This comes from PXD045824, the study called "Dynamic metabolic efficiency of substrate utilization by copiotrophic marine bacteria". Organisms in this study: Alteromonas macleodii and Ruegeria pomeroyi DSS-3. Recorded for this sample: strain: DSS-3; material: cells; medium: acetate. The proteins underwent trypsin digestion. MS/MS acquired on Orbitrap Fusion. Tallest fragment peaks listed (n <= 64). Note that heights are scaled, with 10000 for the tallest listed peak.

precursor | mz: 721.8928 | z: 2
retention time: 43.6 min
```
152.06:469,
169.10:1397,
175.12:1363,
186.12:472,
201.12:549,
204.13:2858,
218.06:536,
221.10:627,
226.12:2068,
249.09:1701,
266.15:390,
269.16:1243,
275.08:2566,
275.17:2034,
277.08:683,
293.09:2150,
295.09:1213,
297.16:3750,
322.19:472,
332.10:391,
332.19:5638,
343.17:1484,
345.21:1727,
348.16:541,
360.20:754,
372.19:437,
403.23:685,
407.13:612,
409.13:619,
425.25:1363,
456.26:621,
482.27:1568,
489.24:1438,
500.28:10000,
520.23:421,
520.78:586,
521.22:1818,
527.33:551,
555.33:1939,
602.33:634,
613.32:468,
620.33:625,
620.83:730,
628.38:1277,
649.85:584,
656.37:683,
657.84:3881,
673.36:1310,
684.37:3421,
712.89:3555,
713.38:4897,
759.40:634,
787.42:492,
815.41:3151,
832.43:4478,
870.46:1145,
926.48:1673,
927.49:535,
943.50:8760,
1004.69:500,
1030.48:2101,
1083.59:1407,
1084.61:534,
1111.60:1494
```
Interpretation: RGELVEMKPAGAGK (prob. 99%)
Modifications: none
Molecular formula: C61H107N19O19S
Share of listed intensity explained: 62%
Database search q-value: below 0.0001
Source protein: Large ribosomal subunit assembly factor BipA (typA, Q5LRU3)
Residues whose order the peaks leave open: R1-E3, G13-K14
Marked peaks: PA internal = 169.10, y2-H2O = 186.12, y2 = 204.13, PAG internal = 226.12, y3 = 275.17, PAGA internal = 297.16, y4 = 332.19, b3 = 343.17, y5 = 403.23, b4 = 456.26, y6 = 500.28, b9^2+ = 520.78, a5 = 527.33, b5 = 555.33, b12^2+ = 620.33, b12^2+ isotope = 620.83, y7 = 628.38, a6 = 656.37, b6 = 684.37, precursor-H2O^2+ = 712.89, precursor-NH3^2+ = 713.38, b7 = 815.41, y9-H2O = 870.46, b8-NH3 = 926.48, b8 = 943.50, y11-NH3 = 1083.59, b10 = 1111.60